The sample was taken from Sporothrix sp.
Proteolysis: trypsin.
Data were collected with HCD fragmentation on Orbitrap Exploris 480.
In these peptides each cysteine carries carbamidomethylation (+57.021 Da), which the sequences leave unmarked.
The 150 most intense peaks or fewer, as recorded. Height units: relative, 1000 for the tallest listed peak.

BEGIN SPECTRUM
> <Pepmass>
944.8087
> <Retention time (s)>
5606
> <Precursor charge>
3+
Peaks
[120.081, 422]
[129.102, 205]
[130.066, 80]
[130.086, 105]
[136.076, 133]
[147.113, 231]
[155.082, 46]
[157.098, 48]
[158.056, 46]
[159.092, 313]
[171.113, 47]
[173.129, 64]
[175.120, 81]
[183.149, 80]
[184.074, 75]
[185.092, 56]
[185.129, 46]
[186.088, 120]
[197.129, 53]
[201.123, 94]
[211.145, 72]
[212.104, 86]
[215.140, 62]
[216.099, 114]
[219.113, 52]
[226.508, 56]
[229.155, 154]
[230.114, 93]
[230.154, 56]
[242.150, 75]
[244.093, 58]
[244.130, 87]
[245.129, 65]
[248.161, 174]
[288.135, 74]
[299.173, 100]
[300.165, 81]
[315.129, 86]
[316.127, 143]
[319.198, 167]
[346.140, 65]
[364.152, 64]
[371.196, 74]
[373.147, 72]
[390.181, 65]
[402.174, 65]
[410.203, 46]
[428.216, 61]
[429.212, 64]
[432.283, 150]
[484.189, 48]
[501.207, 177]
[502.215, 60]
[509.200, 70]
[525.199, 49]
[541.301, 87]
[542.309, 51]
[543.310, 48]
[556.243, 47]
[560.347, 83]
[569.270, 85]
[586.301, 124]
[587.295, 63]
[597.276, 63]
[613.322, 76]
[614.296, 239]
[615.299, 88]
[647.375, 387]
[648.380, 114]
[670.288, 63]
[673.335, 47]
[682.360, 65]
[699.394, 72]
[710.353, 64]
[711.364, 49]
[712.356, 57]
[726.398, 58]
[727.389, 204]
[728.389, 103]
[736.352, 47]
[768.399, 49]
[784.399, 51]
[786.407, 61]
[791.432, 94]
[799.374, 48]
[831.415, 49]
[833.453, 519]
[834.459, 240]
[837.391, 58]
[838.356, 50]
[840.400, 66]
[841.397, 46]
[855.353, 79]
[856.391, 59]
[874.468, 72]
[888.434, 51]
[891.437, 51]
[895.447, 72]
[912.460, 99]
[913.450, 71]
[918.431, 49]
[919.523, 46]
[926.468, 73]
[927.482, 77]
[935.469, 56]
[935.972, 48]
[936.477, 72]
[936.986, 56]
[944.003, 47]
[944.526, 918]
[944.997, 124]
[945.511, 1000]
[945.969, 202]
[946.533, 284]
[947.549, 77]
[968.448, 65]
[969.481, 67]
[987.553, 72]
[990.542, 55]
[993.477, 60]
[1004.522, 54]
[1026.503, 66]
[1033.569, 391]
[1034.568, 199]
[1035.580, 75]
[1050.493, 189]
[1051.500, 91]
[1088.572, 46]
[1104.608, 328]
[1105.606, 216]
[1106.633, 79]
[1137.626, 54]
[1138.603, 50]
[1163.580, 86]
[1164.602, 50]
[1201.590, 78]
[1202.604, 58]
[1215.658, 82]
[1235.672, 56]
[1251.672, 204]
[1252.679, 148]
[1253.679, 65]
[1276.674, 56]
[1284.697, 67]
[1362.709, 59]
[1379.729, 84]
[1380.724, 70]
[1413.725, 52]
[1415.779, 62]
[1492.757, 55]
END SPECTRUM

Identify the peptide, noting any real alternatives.
WEGQIIGQGGPSNEQFASLWSQLATK (prob. 0.99)

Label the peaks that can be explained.
y1 +K (147.11); y2 +T (248.16); y3 +A (319.20); y4 +L (432.28); y5 +Q (560.35); y6 +S (647.38); y7 +W (833.45); y8 +L (946.53); y9 +S (1033.57); y10 +A (1104.61); y11 +F (1251.67); y12 +Q (1379.73); b2 +WE (316.13); b3 +G (373.15); b4 +Q (501.21); b5 +I (614.30); b7 +IG (784.40); b8 +Q (912.46); b9 +G (969.48); b10 +G (1026.50); y1-H2O (129.10); y1-NH3 (130.09); y12-NH3 (1362.71); b4-NH3 (484.19); b5-NH3 (597.28); b6-NH3 (710.35); a2 (288.14); a5 (586.30); int. GP (155.08); int. PS-CO (157.10); int. IG (171.11); int. SL-CO (173.13); int. PS (185.09); int. LA (185.13); int. GQ (186.09); int. SL (201.12); int. GGP (212.10); int. SQ (216.10); int. FA (219.11); int. QI (242.15); int. NE (244.09); int. GQI (299.17); int. EGQ (315.13); int. EGQI (428.22); F immonium (120.08); W immonium (159.09); b5 isotope (615.30); y6 isotope (648.38); y7 isotope (834.46); y9 isotope (1034.57); y9 2nd isotope (1035.58); y10 isotope (1105.61); y11 isotope (1252.68); y11 2nd isotope (1253.68); y12 isotope (1380.72)
Probable co-eluting peptide: DLAALELLGGVTNICSDK, 2+, precursor 944.99. Ions: b4 (371.20); y4 (509.20); b6 (613.32); y10 (1050.49); y11 (1163.58)